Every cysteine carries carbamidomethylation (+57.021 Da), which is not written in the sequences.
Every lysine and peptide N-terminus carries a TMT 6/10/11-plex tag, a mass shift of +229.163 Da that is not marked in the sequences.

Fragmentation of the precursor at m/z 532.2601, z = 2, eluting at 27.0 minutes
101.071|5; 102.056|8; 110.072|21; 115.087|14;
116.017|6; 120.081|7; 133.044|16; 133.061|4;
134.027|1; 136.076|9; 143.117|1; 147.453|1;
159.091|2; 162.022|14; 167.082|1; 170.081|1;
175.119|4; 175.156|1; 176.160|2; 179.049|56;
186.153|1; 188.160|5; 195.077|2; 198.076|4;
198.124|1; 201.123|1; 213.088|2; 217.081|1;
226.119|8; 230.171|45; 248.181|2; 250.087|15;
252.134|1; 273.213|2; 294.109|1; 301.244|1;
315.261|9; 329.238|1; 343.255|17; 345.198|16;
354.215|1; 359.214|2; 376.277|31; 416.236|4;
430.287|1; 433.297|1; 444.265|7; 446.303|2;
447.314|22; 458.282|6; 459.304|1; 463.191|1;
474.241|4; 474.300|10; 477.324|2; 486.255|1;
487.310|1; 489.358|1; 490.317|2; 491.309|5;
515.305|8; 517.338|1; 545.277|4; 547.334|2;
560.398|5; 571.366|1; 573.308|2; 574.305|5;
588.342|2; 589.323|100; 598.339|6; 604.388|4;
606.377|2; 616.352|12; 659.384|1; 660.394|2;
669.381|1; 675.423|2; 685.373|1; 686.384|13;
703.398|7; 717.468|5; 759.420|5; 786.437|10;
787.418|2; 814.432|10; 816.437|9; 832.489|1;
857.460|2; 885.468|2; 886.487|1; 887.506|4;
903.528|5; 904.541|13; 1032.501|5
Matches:
1. LMDPQAC, 95%
Modified residues: only the fixed ones | Elemental formula: C41[13C]4H75N10[15N]O14S2 | Monoisotopic mass: 1062.5041 Da | Explained intensity: 46% | Backbone bonds with an ion: 6 of 6 | Protein: Chymase (CMA1, P23946) | Protein positions: 169-175 | Organism: Homo sapiens | Precursor neutral mass: 1062.506 Da | Termini: one end was not made by the enzyme
Identified fragments: y1 = 179.049 | y2 = 250.087 | b1 = 343.255 | b2 = 474.300 | b3 = 589.323 | b4 = 686.384 | b5 = 814.432 | b6 = 885.468 | a1 = 315.261 | a2 = 446.303 | a5 = 786.437 | immonium Q = 101.071 | immonium C(cam) = 133.044 | whole tag = 230.171

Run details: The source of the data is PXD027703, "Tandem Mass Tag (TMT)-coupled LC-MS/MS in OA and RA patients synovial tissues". Sample from Homo sapiens. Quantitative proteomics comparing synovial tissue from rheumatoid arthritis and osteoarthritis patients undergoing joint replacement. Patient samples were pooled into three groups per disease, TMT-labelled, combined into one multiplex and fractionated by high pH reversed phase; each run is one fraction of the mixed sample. The sample: run type: fraction series; material: synovial tissue; mixed groups: rheumatoid arthritis pools and osteoarthritis pools; extract: high pH reversed-phase peptide fraction. The proteins were cleaved with trypsin. Spectra were acquired by HCD fragmentation; the instrument was Q Exactive.